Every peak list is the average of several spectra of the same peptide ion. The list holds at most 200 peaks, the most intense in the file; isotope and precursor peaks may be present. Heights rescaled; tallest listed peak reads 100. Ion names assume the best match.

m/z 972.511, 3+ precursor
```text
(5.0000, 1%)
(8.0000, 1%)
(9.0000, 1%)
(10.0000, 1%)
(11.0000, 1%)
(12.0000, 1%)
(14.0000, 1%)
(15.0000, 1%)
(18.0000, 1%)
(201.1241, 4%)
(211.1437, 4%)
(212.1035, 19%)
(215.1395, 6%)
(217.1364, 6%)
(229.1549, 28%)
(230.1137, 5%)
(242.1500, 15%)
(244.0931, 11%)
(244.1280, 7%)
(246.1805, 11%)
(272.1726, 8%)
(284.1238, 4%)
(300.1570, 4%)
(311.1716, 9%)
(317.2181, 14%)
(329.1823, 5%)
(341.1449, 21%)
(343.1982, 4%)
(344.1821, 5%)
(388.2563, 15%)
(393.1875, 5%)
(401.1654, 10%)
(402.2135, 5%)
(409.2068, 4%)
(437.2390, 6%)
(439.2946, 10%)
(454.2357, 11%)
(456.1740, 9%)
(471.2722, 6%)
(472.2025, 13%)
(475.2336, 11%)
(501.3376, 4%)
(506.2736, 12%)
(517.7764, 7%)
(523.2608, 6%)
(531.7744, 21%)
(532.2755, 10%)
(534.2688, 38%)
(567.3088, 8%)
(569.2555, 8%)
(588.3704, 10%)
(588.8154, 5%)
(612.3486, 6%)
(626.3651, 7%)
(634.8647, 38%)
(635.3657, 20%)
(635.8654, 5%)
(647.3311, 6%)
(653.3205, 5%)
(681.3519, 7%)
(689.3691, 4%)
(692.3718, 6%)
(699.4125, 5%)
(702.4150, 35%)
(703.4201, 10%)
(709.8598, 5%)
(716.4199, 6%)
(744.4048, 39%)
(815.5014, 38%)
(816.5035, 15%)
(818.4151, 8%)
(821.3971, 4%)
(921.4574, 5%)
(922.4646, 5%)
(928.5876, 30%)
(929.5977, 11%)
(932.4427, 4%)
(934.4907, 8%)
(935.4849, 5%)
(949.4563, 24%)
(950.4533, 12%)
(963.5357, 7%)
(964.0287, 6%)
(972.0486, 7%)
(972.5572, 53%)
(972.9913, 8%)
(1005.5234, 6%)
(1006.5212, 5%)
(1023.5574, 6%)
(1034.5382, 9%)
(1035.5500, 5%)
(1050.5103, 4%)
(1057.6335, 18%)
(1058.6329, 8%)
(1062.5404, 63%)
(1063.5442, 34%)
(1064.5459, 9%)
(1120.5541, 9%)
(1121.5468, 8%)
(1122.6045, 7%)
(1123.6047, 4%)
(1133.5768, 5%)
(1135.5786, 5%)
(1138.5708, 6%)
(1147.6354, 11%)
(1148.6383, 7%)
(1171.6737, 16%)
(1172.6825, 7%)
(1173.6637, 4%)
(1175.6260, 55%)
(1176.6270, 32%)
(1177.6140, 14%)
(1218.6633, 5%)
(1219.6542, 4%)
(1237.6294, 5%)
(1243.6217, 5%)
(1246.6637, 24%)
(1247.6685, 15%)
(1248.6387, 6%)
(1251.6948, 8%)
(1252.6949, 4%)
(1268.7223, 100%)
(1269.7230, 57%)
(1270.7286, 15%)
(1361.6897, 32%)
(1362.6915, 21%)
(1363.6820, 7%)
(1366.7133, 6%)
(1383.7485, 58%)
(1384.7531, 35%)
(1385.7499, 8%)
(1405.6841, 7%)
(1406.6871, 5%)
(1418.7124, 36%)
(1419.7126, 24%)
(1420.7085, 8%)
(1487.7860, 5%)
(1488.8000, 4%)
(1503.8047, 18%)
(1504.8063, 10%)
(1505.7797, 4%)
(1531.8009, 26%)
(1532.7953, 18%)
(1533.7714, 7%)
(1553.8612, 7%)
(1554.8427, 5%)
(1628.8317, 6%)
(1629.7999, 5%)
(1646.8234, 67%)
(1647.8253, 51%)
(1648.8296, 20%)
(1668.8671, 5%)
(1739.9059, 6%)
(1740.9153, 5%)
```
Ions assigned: 201.1241 is internal-SL; 229.1549 is y2-NH3; 242.1500 is b2; 244.0931 is internal-ADG; 246.1805 is y2; 300.1570 is internal-IAD; 317.2181 is y3; 343.1982 is y7-NH3(2+); 388.2563 is y4; 401.1654 is internal-DGID; 475.2336 is b7(2+); 501.3376 is y5; 523.2608 is b8-NH3(2+); 531.7744 is b8(2+); 532.2755 is b8(2+) M+1; 588.3704 is y6; 681.3519 is b11(2+); 689.3691 is b5; 702.4150 is y7; 703.4201 is y7 M+1; 709.8598 is b12(2+); 815.5014 is y8; 816.5035 is y8 M+1; 818.4151 is b6; 921.4574 is a7; 922.4646 is a7 M+1; 928.5876 is y9; 929.5977 is y9 M+1; 949.4563 is b7; 950.4533 is b7 M+1; 1034.5382 is a8; 1035.5500 is a8 M+1; 1057.6335 is y10; 1058.6329 is y10 M+1; 1062.5404 is b8; 1063.5442 is b8 M+1; 1064.5459 is b8 M+2; 1147.6354 is a9; 1148.6383 is a9 M+1; 1175.6260 is b9; 1176.6270 is b9 M+1; 1177.6140 is b9 M+2; 1218.6633 is a10; 1219.6542 is a10 M+1; 1246.6637 is b10; 1247.6685 is b10 M+1; 1251.6948 is y12-H2O; 1252.6949 is y12-H2O M+1; 1361.6897 is b11; 1362.6915 is b11 M+1; 1363.6820 is b11 M+2; 1366.7133 is y13-H2O; 1418.7124 is b12; 1419.7126 is b12 M+1; 1420.7085 is b12 M+2; 1503.8047 is a13; 1504.8063 is a13 M+1; 1531.8009 is b13; 1532.7953 is b13 M+1; 1554.8427 is y15; 1629.7999 is b14-NH3; 1646.8234 is b14; 1647.8253 is b14 M+1; 1648.8296 is b14 M+2
Matches: {"LQQYREMLIADGIDPN[+0.9840]ELLNSLAAVK": 0.99}
Chemical formula: C128H211N33O42S
Calculated mass: 2914.5110 Da
Protein match: DNA-binding protein H-NS (hns, P0ACF8)
Residues: 58-83
Species: Escherichia coli
Residues the ladder does not order: L1-Q2, Q3-R5, P15-N16, V25-K26

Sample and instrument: Taxon: Escherichia coli. These are HCD spectra.